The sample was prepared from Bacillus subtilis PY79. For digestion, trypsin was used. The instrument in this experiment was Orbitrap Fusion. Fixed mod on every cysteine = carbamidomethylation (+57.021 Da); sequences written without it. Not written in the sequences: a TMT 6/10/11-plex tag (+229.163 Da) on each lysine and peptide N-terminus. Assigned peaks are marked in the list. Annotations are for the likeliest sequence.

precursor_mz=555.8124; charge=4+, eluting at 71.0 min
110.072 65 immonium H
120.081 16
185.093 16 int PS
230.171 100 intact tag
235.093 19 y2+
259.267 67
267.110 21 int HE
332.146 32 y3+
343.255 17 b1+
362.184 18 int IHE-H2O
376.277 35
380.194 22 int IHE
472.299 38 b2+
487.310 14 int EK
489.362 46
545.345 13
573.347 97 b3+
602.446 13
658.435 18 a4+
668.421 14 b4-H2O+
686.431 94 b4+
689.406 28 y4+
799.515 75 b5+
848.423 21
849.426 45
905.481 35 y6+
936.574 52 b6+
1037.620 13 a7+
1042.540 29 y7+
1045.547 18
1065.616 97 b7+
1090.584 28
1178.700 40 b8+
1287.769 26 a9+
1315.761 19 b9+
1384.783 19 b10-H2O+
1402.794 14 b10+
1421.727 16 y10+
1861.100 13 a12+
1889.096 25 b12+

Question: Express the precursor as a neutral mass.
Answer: The neutral mass is 2219.220 Da, from (m/z − 1.00728) × 4.

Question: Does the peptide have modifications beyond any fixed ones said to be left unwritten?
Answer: No, there is none to report.

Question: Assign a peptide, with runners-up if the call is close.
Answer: IETLIHELHSEKPSE
How sure: 99%

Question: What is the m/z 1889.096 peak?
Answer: The signal at m/z 1889.096 corresponds to b12+, namely the first 12 residues (IETLIHELHSEK), charge 1+.

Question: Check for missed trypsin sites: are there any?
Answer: None.

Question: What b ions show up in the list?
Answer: b1, b2, b3, b4, b5, b6, b7, b8, b9, b10 and b12.